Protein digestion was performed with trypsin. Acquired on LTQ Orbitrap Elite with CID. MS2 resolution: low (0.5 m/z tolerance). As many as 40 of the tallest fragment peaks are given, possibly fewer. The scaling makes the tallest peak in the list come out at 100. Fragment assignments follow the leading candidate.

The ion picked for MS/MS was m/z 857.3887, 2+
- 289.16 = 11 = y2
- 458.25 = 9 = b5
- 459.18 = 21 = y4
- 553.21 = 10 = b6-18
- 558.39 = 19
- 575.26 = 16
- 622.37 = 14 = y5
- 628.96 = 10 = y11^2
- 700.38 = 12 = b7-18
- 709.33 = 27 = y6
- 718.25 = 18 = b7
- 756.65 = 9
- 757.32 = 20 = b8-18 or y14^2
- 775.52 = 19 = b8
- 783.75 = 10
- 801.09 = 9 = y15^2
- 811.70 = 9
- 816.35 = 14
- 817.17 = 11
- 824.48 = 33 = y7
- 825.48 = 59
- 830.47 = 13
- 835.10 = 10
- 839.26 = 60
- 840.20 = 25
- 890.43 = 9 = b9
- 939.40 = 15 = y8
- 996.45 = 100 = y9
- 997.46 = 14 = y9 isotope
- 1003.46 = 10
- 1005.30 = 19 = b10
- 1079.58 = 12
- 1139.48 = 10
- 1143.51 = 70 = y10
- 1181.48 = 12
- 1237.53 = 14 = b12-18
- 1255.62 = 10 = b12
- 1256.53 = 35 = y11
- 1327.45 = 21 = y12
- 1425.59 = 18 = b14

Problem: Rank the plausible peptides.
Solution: {"LSGEALM(ox)GDDSYGINR": 0.99}